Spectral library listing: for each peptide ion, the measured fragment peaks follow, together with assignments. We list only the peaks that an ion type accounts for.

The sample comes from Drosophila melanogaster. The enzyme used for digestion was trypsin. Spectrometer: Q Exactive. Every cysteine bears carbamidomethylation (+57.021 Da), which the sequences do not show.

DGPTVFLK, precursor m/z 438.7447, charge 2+
120.081 (68) immonium F
129.102 (63) y1-H2O
130.086 (69) y1-NH3
145.061 (36) a2
147.113 (100) y1
171.113 (11) PT-CO internal
173.056 (19) b2
181.098 (6) PT-H2O internal
199.108 (11) PT internal
201.124 (22) TV internal
233.164 (10) FL-CO internal
247.144 (11) VF internal
260.197 (39) y2
261.160 (5) FL internal
348.192 (25) TVF internal
352.719 (66) y6++
353.147 (13) b4-H2O
407.265 (83) y3
445.243 (7) PTVF internal
506.335 (48) y4
607.382 (87) y5
704.427 (12) y6
Confidence: firm

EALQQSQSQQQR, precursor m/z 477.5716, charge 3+
101.070 (26) immonium Q
102.055 (7) a1
173.092 (8) a2
175.119 (32) y1
183.077 (7) b2-H2O
201.087 (8) b2
286.150 (6) y2-NH3
296.160 (16) b3-H2O
303.178 (26) y2
313.187 (5) ALQ internal
414.207 (5) y3-NH3
424.218 (6) b4-H2O
431.237 (46) y3
559.296 (33) y4
629.303 (12) y5-NH3
646.326 (100) y5
774.387 (11) y6
861.423 (11) y7
Confidence: firm

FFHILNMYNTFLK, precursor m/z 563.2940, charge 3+
104.052 (31) immonium M
110.072 (35) immonium H
120.081 (72) immonium F
129.103 (7) y1-H2O
130.086 (17) y1-NH3
136.076 (100) immonium Y
147.113 (23) y1
198.089 (6) NT-H2O internal
216.097 (8) NT internal
251.150 (8) HI internal
260.197 (31) y2
345.157 (7) NTF-H2O internal
363.167 (25) NTF internal
407.265 (13) y3
432.202 (59) b3
508.312 (22) y4
545.286 (32) b4
605.330 (10) y5-NH3
622.356 (94) y5
658.373 (11) b5
772.407 (36) b6
785.424 (45) y6
Confidence: firm